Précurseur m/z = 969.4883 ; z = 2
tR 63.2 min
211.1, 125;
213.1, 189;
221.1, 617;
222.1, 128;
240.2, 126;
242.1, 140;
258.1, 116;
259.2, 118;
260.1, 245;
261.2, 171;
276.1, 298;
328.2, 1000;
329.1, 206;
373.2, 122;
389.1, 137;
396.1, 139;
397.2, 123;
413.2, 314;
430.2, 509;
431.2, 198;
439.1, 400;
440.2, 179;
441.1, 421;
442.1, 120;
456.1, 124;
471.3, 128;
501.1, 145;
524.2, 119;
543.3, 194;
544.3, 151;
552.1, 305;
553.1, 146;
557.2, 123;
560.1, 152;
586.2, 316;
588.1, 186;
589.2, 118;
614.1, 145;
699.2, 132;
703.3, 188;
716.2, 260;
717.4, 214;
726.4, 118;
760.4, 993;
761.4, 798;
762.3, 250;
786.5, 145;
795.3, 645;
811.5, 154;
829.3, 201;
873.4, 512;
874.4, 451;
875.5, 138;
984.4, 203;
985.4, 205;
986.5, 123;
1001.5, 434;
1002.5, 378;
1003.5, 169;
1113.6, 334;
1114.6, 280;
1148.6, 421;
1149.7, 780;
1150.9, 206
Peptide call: GYEPDDLFQIGC(cam)IGLLK
ID confidence: high, 99%
Alternatives: none
Modified residues: carbamidomethylation on C12
Elemental formula: C88H136N20O27S
Intensity explained: 32%
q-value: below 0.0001
Source protein: RNA polymerase sigma-F factor (sigF, P07860)
Protein positions: 56-72
Organism: Bacillus subtilis
Fragment assignments: 260.1 (y2); 373.2 (y3); 430.2 (y4); 543.3 (y5); 703.3 (y6); 760.4 (y7); 873.4 (y8); 1001.5 (y9); 1148.6 (y10); 795.3 (y14^2); 221.1 (b2); 242.1 (y2-H2O); 413.2 (y4-NH3); 431.2 (y4 iso1)

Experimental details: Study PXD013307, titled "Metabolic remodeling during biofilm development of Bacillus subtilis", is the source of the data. Species: Bacillus subtilis subsp. subtilis NCIB 3610 = ATCC 6051 = DSM 10. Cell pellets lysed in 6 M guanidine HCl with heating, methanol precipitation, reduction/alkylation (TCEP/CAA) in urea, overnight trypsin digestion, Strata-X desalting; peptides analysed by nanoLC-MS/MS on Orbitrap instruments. Digestion protease: trypsin. Method used for fragmentation: HCD. The fragment scans are low resolution (about ±0.5 m/z).